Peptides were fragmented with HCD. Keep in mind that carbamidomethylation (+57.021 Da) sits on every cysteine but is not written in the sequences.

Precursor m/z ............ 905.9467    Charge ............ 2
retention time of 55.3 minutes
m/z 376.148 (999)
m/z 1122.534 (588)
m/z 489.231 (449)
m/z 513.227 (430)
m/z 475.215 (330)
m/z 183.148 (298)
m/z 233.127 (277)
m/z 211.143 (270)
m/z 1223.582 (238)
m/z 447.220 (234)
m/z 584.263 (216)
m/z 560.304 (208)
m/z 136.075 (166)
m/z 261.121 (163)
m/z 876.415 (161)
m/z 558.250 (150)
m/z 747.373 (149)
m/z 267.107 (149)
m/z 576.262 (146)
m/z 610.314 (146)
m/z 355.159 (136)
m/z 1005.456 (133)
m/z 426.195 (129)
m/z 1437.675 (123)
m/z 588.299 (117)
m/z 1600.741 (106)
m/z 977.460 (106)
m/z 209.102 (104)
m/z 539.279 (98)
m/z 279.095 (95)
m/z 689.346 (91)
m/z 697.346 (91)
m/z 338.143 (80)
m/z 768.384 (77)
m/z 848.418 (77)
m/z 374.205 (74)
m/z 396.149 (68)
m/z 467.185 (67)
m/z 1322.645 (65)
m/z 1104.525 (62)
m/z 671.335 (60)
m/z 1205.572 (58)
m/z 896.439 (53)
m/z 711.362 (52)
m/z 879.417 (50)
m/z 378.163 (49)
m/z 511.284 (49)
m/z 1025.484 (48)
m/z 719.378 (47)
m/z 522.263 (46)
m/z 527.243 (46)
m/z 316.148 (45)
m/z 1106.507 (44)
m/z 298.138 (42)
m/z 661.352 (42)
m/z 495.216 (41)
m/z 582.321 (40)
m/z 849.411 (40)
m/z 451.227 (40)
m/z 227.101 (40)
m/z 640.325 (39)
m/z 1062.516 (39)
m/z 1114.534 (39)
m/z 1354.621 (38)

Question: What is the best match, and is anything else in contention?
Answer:
1. LPYDVTPEQALAHEEV - high, 99%

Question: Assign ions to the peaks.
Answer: 136.075 (Imm-Y), 183.148 (a2), 209.102 (internal AH), 211.143 (b2), 227.101 (internal PE), 233.127 (internal PY-CO), 261.121 (internal PY), 267.107 (internal HE), 279.095 (internal YD), 298.138 (internal DVT-H2O), 316.148 (internal DVT), 338.143 (internal AHE), 355.159 (internal PEQ), 374.205 (b3), 376.148 (internal PYD), 378.163 (internal YDV), 396.149 (internal HEE), 426.195 (internal PEQA), 451.227 (internal LAHE), 467.185 (internal AHEE), 475.215 (internal PYDV), 489.231 (b4), 495.216 (y4-H2O), 513.227 (y4), 539.279 (internal PEQAL), 560.304 (a5), 576.262 (internal PYDVT), 584.263 (y5), 588.299 (b5), 610.314 (internal PEQALA), 661.352 (a6), 671.335 (b6-H2O), 689.346 (b6), 697.346 (y6), 768.384 (y7), 879.417 (y8-NH3), 896.439 (y8), 1025.484 (y9), 1104.525 (y10-H2O), 1114.534 (b10), 1122.534 (y10), 1205.572 (y11-H2O), 1223.582 (y11), 1322.645 (y12), 1437.675 (y13), 1600.741 (y14)

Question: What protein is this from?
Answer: Ras GTPase-activating-like protein IQGAP1 (IQGAP1, P46940), residues 1112 to 1127.

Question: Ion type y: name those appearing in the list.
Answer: y4, y5, y6, y7, y8, y9, y10, y11, y12, y13 and y14.

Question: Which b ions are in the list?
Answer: b2, b3, b4, b5, b6 and b10.